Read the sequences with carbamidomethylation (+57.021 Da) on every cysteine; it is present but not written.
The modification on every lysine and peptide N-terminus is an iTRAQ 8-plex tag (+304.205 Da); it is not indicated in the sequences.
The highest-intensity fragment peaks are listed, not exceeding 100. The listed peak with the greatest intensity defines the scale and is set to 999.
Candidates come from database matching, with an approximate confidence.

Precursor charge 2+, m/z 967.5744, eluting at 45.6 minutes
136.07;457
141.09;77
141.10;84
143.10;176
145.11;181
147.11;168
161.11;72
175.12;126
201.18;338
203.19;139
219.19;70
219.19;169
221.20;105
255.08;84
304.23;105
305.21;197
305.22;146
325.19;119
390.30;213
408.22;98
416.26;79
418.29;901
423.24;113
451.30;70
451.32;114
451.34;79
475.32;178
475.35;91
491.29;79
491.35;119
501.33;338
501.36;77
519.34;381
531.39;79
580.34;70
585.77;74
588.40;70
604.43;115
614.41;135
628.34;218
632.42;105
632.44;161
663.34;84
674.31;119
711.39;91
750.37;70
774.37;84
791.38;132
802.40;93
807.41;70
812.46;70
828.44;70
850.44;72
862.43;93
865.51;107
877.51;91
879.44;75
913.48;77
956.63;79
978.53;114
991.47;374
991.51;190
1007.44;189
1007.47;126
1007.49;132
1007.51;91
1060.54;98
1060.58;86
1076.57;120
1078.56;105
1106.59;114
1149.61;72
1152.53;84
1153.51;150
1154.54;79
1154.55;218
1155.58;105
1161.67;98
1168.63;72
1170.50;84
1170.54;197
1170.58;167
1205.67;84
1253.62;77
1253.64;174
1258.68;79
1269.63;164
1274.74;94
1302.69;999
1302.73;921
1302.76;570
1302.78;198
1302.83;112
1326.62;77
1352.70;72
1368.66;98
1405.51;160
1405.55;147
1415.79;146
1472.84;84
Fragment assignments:
- y1, 175.12
- y3, 416.26
- y8, 978.53
- y9, 1106.59
- y10, 1205.67
- y11, 1302.73
- y12, 1415.79
- b1, 418.29
- b2, 519.34
- b3, 632.44
- b6, 956.63
- b2-H2O, 501.33
- b3-H2O, 614.41
- b9-NH3, 1274.74
- a1, 390.30
- a2, 491.35
- a3, 604.43
- internal-PVQ, 325.19
Best match: ITIPVQTFSNLQIR (99%)
PTMs: only the fixed ones | Formula: C81[13C]7H148N23[15N]O24 | Calculated monoisotopic mass: 1933.1304 Da | Share of listed intensity explained: 27% | Backbone bonds with an ion: 8 of 13 | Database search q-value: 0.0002 | Order taken from the database: T7-L11, Q12-I13

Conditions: This sample is of Felis catus origin. Experimental condition: time: 7 days post-infection. Cleaved with trypsin. Analysis was carried out on TripleTOF 5600.